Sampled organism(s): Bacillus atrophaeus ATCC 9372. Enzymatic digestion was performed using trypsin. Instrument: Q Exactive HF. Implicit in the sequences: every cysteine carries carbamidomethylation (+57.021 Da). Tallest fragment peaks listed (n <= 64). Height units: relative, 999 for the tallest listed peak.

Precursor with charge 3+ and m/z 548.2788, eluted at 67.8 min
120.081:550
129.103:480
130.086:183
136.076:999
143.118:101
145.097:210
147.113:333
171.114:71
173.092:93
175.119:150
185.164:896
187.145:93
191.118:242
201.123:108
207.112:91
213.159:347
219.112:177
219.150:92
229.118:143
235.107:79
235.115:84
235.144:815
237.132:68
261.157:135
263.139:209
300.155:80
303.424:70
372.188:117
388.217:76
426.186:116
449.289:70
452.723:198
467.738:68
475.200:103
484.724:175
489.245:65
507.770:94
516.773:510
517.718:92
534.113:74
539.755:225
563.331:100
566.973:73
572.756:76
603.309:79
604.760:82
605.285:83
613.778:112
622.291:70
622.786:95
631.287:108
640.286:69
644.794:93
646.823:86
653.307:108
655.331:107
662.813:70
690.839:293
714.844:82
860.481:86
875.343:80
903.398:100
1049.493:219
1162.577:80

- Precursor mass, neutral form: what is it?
  Neutral mass: 1641.815 Da; formula: (m/z − 1.00728) × 3.

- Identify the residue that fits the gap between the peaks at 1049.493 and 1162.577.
  The difference is 113.084, which corresponds to leucine or isoleucine (L/I), residue mass 113.084.

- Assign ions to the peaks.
  120.081 = immonium F | 129.103 = y1-H2O | 130.086 = y1-NH3 | 136.076 = immonium Y | 147.113 = y1 | 235.144 = a2 | 263.139 = b2 | 467.738 = y7++ | 646.823 = y10-NH3++ | 655.331 = y10++ | 690.839 = y11++ | 1049.493 = y8 | 1162.577 = y9

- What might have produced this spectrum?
    YVAFLDSDDRWKK 0.99

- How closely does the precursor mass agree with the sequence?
  The computed m/z is 548.2790; the error is therefore -0.3 ppm.

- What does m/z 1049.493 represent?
  The peak at m/z 1049.493 is assigned to y8, which represents the last 8 residues (DSDDRWKK), charge 1+.

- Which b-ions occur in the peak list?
  b2.